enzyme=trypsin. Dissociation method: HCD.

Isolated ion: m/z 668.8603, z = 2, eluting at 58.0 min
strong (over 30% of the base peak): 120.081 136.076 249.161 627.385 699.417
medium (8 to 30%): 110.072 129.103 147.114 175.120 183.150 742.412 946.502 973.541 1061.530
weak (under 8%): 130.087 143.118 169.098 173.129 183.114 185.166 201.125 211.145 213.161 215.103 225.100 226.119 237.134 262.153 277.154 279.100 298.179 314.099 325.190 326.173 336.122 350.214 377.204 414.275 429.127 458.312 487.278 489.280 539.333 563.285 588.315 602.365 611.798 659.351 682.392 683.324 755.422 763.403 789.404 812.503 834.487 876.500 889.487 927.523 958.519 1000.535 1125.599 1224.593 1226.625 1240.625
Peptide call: ISYPISLWTEK - 95%
Modified residues: none | Molecular formula: C64H97N13O18 | Share of listed intensity explained: 29%
Ions assigned: 129.103 y1-H2O, 130.087 y1-NH3, 136.076 Y immonium, 147.114 y1, 173.129 a2, 183.114 b2-H2O, 201.125 b2, 298.179 int(PIS), 377.204 y3, 487.278 y8 2+, 563.285 y4, 763.403 y6, 973.541 y8